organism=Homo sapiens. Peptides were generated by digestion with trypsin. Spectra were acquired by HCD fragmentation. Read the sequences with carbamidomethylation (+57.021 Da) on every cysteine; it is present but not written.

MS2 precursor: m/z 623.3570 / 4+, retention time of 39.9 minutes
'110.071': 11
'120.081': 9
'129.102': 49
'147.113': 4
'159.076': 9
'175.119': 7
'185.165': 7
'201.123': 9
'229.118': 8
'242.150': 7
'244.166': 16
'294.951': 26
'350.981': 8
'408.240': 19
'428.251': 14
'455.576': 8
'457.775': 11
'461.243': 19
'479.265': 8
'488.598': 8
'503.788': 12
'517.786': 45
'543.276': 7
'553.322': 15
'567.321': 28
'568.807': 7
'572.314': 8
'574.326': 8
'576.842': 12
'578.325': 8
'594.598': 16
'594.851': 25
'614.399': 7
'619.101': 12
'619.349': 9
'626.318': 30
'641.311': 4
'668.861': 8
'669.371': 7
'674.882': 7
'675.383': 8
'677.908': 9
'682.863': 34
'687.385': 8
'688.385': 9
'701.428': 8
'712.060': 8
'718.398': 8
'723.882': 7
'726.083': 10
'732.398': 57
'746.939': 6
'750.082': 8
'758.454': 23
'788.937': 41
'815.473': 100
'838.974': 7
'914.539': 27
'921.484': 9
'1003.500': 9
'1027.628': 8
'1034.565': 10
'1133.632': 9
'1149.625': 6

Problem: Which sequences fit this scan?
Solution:
1. DAKLDKSQIHDIVLVGGSTRIPK	99%

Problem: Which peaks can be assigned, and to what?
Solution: y8 815.473, b13++ 732.398, y1-H2O 129.102, b14++ 788.937, b12++ 682.863, b11++ 626.318, y9 914.539, y22++++ M+1 594.851, y7 758.454, y8++ 408.240, y2 244.166, y22++++ 594.598, b4 428.251, precursor-NH3++++ 619.101, y21++++ 576.842, y9++ 457.775, H immonium 110.071, y20+++ 726.083, a2 159.076, y19+++ 688.385, precursor-NH3++++ M+1 619.349, y13++ 677.908, internal-LD-CO 201.123, b13+++ 488.598, b20+++ 712.060, internal-LD 229.118, b16+++ 578.325, y10 1027.628, y6 701.428, b12+++ 455.576, internal-IHDI 479.265, b5 543.276, b10++ 568.807, y5 614.399, b13-NH3++ 723.882, internal-QI 242.150, y1 147.113